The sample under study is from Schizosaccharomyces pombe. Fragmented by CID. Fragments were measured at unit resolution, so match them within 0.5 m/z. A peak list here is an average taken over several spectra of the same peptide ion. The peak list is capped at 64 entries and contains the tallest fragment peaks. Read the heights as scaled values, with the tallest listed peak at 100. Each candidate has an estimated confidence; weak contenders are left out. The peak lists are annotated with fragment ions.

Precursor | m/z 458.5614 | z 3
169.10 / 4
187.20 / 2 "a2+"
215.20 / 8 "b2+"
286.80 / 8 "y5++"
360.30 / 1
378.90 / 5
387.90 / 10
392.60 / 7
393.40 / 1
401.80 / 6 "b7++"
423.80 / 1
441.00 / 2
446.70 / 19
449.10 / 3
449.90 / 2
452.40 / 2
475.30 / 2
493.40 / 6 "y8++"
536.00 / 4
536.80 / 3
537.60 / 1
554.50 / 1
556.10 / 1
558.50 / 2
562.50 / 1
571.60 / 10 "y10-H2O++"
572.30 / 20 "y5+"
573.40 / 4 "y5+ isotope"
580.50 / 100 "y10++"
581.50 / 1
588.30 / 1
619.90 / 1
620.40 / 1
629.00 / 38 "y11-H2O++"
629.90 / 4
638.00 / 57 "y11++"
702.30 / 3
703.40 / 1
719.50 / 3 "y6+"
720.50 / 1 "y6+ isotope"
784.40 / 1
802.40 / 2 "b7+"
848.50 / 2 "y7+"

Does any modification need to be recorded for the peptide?
No modification to report.

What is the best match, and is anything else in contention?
{"VDSSHEFPSQIK": "firm"}

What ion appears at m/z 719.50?
m/z 719.50 is assigned as y6+, that is, the last 6 residues (FPSQIK), charge 1+.

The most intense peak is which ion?
The signal at m/z 580.50 corresponds to y10++, namely the last 10 residues (SSHEFPSQIK), charge 2+.

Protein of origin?
Pyridoxamine 5'-phosphate oxidase C1952.08c homolog (SPAC1952.08c, Q9UUK0), residues 5 to 16.